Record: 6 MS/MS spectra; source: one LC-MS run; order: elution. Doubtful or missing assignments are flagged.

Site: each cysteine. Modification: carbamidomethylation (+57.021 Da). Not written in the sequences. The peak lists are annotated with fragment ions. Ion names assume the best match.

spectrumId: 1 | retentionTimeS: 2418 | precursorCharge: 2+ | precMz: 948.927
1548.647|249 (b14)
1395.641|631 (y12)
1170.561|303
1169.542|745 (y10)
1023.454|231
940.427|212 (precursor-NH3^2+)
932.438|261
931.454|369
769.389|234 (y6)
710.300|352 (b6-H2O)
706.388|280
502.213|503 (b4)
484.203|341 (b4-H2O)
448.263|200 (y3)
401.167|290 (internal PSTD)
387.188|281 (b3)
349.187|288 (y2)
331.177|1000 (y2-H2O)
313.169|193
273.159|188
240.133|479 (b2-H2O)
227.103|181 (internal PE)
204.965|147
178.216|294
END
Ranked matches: {"EKEDPEPSTDGTYVW[+15.9949]K": "40%"}

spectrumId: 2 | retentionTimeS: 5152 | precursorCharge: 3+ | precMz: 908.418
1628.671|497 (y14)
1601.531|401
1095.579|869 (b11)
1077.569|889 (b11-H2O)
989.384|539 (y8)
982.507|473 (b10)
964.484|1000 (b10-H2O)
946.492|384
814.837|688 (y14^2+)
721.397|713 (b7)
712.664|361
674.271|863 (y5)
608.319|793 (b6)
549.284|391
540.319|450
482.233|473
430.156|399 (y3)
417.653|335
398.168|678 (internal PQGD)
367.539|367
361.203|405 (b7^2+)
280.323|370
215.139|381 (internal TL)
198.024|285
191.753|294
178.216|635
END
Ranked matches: {"HGVVNTLSSSLPQGDLESNNPFHCN": "90%"}
Modifications: only the fixed ones | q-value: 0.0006 | From protein: Transient receptor potential cation channel subfamily M member 7 (TRPM7, Q96QT4) | Protein's organism: Homo sapiens | Cleavage: one end was not made by the enzyme | Residues whose order the peaks leave open: H1-T6, P12-E17, S18-N20, P21-F22, H23-N25

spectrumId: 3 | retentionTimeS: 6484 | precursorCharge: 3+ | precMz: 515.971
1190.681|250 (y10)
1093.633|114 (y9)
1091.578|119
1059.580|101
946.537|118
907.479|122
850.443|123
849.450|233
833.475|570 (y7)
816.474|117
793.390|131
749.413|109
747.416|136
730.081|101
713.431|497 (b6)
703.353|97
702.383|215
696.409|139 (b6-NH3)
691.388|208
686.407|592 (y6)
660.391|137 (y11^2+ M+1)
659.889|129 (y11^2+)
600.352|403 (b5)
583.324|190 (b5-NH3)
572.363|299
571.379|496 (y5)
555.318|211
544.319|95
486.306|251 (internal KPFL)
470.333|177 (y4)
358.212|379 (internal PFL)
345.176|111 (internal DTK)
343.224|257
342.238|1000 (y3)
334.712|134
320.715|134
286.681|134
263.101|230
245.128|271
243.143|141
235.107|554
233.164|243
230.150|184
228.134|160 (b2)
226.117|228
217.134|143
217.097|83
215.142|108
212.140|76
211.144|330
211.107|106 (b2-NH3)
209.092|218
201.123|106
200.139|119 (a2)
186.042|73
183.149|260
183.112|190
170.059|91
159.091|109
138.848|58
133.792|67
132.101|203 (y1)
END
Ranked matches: {"LNKPFLFDTKPLI": "99%"}
Modifications: none | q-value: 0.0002 | From protein: Calnexin (CANX, P27824) | Protein's organism: Homo sapiens | Cleavage: one end was not made by the enzyme | Residues whose order the peaks leave open: L1-N2, P11-L12

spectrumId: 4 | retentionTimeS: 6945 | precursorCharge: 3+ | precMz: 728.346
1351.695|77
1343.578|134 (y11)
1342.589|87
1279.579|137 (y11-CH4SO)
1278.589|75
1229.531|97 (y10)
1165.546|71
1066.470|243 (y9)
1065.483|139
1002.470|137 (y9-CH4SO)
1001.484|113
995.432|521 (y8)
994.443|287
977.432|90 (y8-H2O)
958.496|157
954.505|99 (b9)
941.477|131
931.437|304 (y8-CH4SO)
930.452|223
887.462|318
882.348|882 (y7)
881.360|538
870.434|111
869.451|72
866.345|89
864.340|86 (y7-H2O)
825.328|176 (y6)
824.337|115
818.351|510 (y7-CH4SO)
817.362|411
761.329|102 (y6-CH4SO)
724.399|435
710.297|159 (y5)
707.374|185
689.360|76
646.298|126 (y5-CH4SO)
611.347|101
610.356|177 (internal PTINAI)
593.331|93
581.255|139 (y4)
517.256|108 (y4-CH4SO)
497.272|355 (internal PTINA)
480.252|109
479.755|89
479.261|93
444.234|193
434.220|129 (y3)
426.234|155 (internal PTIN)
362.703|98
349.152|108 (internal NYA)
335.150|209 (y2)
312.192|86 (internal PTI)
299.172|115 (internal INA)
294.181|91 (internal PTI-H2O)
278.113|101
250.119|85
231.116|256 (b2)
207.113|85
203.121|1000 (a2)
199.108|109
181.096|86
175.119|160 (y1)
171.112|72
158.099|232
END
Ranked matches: {"MVPTINAINYALGN[+0.9840]EM[+15.9949]VCR": "95%"}
Modifications: deamidation on N14 and oxidation on M16 | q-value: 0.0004 | From protein: RPE-retinal G protein-coupled receptor (RGR, P47804) | Protein's organism: Homo sapiens | Residues whose order the peaks leave open: M1-V2, P3-I8

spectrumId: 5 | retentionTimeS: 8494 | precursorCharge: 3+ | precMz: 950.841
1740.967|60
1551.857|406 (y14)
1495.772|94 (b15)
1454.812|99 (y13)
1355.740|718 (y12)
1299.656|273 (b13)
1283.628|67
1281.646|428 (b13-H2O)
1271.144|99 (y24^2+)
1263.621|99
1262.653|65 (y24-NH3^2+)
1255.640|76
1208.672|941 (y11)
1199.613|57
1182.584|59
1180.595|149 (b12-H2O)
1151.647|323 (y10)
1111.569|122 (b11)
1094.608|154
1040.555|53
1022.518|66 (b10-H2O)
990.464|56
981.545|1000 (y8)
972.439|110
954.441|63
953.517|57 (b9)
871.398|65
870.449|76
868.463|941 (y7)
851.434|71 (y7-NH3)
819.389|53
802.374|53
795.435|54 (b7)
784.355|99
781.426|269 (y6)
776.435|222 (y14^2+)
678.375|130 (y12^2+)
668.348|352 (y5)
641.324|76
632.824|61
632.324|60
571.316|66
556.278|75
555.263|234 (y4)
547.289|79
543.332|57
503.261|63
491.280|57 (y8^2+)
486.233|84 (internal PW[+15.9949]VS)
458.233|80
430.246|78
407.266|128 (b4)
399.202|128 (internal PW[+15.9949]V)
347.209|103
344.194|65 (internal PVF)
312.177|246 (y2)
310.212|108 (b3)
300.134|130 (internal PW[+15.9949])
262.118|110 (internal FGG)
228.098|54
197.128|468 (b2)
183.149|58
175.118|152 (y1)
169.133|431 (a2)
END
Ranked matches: {"VPIPW[+15.9949]VSGTSASTPVFGGILSLINEHR": "65%"}

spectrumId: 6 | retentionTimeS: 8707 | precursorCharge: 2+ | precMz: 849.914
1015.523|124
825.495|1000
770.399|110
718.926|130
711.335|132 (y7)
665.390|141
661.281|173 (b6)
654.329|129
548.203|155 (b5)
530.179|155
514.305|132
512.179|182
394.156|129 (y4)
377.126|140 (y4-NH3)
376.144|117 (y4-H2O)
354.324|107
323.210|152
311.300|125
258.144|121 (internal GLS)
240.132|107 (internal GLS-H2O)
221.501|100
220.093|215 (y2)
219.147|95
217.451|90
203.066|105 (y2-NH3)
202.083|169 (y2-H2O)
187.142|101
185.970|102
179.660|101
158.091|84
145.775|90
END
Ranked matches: {"EAMTDIITLFGLSSNS": "90%"}
Modifications: none | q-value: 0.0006 | From protein: Carnitine O-palmitoyltransferase 1, liver isoform (CPT1A, P50416) | Protein's organism: Homo sapiens | Cleavage: one end was not made by the enzyme | Residues whose order the peaks leave open: E1-D5, I7-L9, F10-L12, N15-S16

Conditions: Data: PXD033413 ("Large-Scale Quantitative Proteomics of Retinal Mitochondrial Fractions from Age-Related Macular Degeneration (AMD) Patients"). In terms of species, the sample is from Homo sapiens. Experimental condition: material: retinal pigment epithelium, organelle-enriched fraction; clinical group: early AMD (Minnesota Grading System stage 2). The peptides result from digestion with trypsin. Instrument = Orbitrap Fusion Lumos.